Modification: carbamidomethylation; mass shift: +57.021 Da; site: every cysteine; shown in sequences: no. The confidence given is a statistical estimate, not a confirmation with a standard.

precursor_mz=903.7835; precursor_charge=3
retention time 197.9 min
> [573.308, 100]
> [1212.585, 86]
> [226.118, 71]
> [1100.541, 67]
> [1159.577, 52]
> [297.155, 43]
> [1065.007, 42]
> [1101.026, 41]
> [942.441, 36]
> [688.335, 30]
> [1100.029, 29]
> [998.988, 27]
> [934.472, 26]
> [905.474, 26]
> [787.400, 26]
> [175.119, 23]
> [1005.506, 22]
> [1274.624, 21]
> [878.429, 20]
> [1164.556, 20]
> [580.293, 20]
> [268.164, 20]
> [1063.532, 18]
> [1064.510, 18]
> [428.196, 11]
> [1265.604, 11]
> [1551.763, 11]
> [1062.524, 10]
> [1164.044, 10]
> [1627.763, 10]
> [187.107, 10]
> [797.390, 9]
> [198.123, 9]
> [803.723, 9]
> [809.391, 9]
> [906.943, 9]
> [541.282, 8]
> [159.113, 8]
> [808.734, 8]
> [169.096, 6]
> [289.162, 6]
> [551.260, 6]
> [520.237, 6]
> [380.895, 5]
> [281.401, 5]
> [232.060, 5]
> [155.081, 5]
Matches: {"VSVPQAMLAFQELNPGAFVDGNINR + a sodium ion in place of a proton (+21.982 Da) (site open)": "fairly confident"}
Species: Pseudomonas aeruginosa
Measured neutral mass: 2708.329 Da
Explained peaks:
- y5, 573.308
- y22²⁺, 1212.585
- internal PQ, 226.118
- y20²⁺ isotope, 1100.541
- y11, 1159.577
- internal PQA, 297.155
- y19²⁺ isotope, 1065.007
- y17²⁺, 942.441
- y6, 688.335
- y20²⁺, 1100.029
- y18²⁺, 998.988
- y8, 934.472
- y7, 787.400
- y1, 175.119
- y9, 1005.506
- y11²⁺, 580.293
- b3-H2O, 268.164
- y19²⁺, 1064.510
- internal PQAM, 428.196
- y10, 1062.524
- b2, 187.107
- internal PQ-CO, 198.123
- internal PQAML, 541.282
- a2, 159.113
- b2-H2O, 169.096
- y2, 289.162
- internal PG, 155.081

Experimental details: The sample was taken from Pseudomonas aeruginosa PAO1. Conditions of this sample: material: cells; medium: M9 minimal medium; time: 16 h (mid-log phase). Proteins were digested with trypsin. The data come from Q Exactive.